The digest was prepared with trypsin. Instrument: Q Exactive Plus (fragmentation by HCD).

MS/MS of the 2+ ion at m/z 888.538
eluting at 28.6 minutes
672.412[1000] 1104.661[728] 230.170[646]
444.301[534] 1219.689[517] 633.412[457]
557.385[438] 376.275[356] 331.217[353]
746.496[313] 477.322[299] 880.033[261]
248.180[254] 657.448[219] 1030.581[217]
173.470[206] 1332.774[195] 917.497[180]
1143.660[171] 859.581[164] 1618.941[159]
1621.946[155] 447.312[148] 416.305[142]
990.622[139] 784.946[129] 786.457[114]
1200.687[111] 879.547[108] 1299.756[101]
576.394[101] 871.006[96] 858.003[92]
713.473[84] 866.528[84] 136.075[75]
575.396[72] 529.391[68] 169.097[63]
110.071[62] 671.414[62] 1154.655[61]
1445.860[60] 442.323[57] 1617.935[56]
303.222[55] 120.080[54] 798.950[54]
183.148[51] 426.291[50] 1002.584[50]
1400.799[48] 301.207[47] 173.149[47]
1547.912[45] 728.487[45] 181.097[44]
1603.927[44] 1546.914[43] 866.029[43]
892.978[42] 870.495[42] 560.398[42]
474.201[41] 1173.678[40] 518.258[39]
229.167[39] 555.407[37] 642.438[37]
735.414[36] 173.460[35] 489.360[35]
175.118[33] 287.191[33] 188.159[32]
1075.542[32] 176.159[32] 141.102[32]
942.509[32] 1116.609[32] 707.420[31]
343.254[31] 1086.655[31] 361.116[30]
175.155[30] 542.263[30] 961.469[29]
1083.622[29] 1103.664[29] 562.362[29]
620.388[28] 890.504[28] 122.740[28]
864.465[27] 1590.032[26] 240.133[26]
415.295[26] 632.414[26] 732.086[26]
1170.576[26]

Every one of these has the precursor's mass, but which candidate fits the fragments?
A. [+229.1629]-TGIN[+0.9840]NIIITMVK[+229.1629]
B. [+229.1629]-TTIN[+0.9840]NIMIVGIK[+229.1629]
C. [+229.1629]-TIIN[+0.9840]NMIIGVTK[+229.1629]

Answer: C
Compare the matched b and y ions: 5 for A, 5 for B and 22 for C.

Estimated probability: 0.99
Annotated peaks: 230.170 intact tag; 303.222 a1; 331.217 b1; 361.116 internal N[+0.9840]NM; 376.275 y1; 416.305 a2; 426.291 b2-H2O; 444.301 b2; 474.201 internal IN[+0.9840]NM; 477.322 y2; 529.391 a3; 557.385 b3; 576.394 y3; 633.412 y4; 672.412 b4; 728.487 y5-H2O; 746.496 y5; 786.457 b5; 859.581 y6; 880.033 precursor-NH3²⁺; 917.497 b6; 990.622 y7; 1002.584 a7; 1030.581 b7; 1086.655 y8-H2O; 1104.661 y8; 1143.660 b8; 1200.687 b9; 1219.689 y9; 1299.756 b10; 1332.774 y10; 1400.799 b11; 1445.860 y11